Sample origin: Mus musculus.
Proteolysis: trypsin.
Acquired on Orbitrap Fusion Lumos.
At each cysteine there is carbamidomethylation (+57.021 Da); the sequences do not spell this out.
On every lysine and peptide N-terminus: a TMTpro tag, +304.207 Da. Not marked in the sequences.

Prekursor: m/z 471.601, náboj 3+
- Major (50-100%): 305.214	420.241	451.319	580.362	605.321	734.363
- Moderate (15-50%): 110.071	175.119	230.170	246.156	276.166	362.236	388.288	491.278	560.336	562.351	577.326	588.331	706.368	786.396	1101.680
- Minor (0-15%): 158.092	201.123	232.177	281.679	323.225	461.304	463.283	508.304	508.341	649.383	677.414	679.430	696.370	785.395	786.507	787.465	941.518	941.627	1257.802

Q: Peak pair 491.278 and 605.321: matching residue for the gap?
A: That is a gap of 114.043, so it matches asparagine (N) (residue mass 114.043).

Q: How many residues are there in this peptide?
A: 7 residues.

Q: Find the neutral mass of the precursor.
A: Result 1411.781 Da; calc: (m/z − 1.00728) × 3.

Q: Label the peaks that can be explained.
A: b3 = 605.321, y1 = 451.319, y2 = 580.362, b4 = 734.363, b1 = 420.241, whole tag = 305.214, b2 = 491.278, a4 = 706.368, y2-18 = 562.351, a3 = 577.326, a2 = 463.283, y3 = 679.430, y2-18^2 = 281.679

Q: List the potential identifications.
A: DANEVEK - 0.99

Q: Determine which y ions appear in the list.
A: y1, y2 and y3.